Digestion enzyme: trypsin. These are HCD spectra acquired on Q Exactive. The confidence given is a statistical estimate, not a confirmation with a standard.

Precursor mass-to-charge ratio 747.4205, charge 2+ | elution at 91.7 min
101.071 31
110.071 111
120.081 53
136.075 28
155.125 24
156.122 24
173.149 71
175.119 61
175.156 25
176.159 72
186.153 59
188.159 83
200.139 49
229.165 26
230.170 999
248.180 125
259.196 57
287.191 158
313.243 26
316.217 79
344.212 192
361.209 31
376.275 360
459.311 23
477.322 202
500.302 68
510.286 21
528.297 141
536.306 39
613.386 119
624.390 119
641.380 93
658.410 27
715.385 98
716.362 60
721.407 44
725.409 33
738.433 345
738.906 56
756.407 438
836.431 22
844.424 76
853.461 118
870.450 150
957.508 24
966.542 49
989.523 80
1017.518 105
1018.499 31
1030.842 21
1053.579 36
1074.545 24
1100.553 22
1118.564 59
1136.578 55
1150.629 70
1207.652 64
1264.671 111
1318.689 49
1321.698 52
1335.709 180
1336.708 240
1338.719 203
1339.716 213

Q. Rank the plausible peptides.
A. {"[TMT6plex]-GGPSLDNFTK[TMT6plex]": "almost certain"}

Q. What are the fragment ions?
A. y1 (376.275) | y2 (477.322) | y3 (624.390) | y4 (738.433) | y5 (853.461) | y6 (966.542) | y7 (1053.579) | y8 (1150.629) | y9 (1207.652) | b1 (287.191) | b2 (344.212) | b4 (528.297) | b5 (641.380) | b6 (756.407) | b7 (870.450) | b8 (1017.518) | b9 (1118.564) | y2-H2O (459.311) | y4-NH3 (721.407) | y5-NH3 (836.431) | b4-H2O (510.286) | b9-H2O (1100.553) | a1 (259.196) | a2 (316.217) | a4 (500.302) | a5 (613.386) | a8 (989.523) | prec-NH3²⁺ (738.906) | F immonium (120.081) | whole tag (230.170)

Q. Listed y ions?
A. y1, y2, y3, y4, y5, y6, y7, y8 and y9.